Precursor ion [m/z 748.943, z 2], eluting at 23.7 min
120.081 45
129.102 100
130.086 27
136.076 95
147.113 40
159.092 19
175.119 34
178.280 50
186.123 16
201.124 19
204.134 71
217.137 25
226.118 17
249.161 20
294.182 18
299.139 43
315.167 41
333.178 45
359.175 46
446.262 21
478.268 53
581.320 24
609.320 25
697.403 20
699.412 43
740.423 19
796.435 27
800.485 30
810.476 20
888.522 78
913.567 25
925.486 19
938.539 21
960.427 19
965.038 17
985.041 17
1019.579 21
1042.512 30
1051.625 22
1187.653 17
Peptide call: VGGAGNKIIQLIEGK - 99%
Mods: none
Share of listed intensity explained: 42%
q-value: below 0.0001
Protein match: 3'(2'),5'-bisphosphate nucleotidase 1 (Bpnt1, Q9Z0S1)
Position in protein: 218-232
Protein's organism: Mus musculus
Fragment ions: 147.113 is y1, 204.134 is y2, 333.178 is y3, 446.262 is y4, 800.485 is y7, 913.567 is y8, 699.412 is y14 2+, 697.403 is b8, 810.476 is b9, 938.539 is b10, 1051.625 is b11, 130.086 is y1-NH3, 315.167 is y3-H2O, 129.102 is a2, 186.123 is a3, 740.423 is parent-NH3 2+

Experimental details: Derived from Mus musculus. Sample details: material: chromatoid body from testis; genotype: Smg6 germ-cell conditional knockout (Ngn3-Cre); extract: DDX4 immunoprecipitation (chromatoid body isolation). Enzyme: trypsin. Run on LTQ Orbitrap Elite, fragmented with HCD.